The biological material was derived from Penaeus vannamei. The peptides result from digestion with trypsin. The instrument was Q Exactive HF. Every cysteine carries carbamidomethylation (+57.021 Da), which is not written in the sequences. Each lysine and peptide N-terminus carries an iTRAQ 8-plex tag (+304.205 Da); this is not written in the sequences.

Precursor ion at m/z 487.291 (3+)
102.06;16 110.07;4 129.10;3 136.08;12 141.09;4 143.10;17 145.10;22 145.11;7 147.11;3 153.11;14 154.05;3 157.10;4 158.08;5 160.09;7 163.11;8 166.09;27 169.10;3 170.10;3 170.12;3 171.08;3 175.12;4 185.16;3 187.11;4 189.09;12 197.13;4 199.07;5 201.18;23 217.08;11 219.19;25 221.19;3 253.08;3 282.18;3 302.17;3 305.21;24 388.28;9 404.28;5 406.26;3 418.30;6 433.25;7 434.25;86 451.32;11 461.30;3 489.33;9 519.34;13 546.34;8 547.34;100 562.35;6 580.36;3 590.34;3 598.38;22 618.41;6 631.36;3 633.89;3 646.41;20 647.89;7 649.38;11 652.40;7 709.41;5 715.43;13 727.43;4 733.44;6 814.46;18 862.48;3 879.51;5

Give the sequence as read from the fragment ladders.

Neutral mass 1458.851 Da (precursor m/z 487.291, 3+).

y series, C-terminal end first, starting from the mass of water plus a proton (19.018):
y1 166.09: +147.07 = F
y2 598.38: +432.29 = K(+304.21)
y3 727.43: +129.05 = E
y4 814.46: +87.03 = S
Subtracting the last y ion from MH+: 645.40 = a gap, not read here

The b series goes from the N-terminus, and its starting value is a proton (1.007):
b1 434.25: +433.24 = E with the terminal +304.21
b2 547.34: +113.09 = L/I
b3 646.41: +99.07 = V
b4 733.44: +87.03 = S
b5 862.48: +129.04 = E
Last b ion to whole peptide (MH+, less water): 579.37 = tentatively F + K(+304.21), order unknown

The assignment is ELVSEKF, and calculation gives its mass as 1458.854 Da. The steps do not tell L from I, so the letters chosen there are not shown by the ladders.

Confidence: confident, 99%
Fragment matches:
- Imm-E, 102.06
- y1, 166.09
- internal VS-H2O, 169.10
- internal VS, 187.11
- internal SE-CO, 189.09
- internal SE-H2O, 199.07
- internal SE, 217.08
- whole tag, 305.21
- a1, 406.26
- b1, 434.25
- a2, 519.34
- b2, 547.34
- internal EK, 562.35
- y2, 598.38
- a3, 618.41
- b3, 646.41
- b6++, 647.89
- internal SEK, 649.38
- y3-H2O, 709.41
- b4-H2O, 715.43
- y3, 727.43
- b4, 733.44
- y4, 814.46
- b5, 862.48